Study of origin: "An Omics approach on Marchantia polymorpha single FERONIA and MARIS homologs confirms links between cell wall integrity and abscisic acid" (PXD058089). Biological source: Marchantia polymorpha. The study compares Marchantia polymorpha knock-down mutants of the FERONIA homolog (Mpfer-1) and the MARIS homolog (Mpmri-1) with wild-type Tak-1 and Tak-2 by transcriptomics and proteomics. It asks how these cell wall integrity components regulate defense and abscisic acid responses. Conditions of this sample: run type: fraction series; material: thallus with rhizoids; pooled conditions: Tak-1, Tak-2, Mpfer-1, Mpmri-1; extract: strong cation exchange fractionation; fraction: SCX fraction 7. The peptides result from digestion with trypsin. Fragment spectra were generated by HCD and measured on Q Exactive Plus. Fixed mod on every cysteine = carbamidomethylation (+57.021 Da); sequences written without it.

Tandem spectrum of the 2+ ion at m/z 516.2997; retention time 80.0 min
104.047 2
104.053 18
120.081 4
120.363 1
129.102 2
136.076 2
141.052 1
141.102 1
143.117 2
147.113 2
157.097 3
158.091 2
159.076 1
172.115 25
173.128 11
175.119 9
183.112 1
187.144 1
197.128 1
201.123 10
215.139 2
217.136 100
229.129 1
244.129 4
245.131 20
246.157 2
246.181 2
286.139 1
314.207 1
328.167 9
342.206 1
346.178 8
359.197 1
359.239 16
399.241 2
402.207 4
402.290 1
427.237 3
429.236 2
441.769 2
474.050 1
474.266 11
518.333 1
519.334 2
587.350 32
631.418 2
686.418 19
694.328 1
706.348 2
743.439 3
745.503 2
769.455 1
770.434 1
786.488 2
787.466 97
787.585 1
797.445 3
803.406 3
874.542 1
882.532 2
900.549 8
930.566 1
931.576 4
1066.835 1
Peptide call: MITVIDLAR
Probability: 0.99
Could also be: none found
Modifications: none; Chemical formula: C45H82N12O13S; Calculated monoisotopic mass: 1030.5845 Da; Mass error: +0.3 ppm; Matched intensity: 81%; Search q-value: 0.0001; Measured neutral mass: 1030.585 Da
Matched peaks: 104.053 [immonium M] | 158.091 [y1-NH3] | 173.128 [internal TV-CO] | 175.119 [y1] | 183.112 [internal TV-H2O] | 187.144 [internal IT-CO] | 197.128 [internal IT-H2O] | 201.123 [internal TV] | 215.139 [internal IT] | 217.136 [a2] | 229.129 [y2-NH3] | 245.131 [b2] | 246.157 [y2] | 314.207 [internal ITV] | 328.167 [b3-H2O] | 346.178 [b3] | 359.239 [y3] | 427.237 [b4-H2O] | 429.236 [internal TVID] | 441.769 [y8-H2O^2+] | 474.266 [y4] | 587.350 [y5] | 686.418 [y6] | 769.455 [y7-H2O] | 770.434 [y7-NH3] | 787.466 [y7] | 882.532 [y8-H2O] | 900.549 [y8]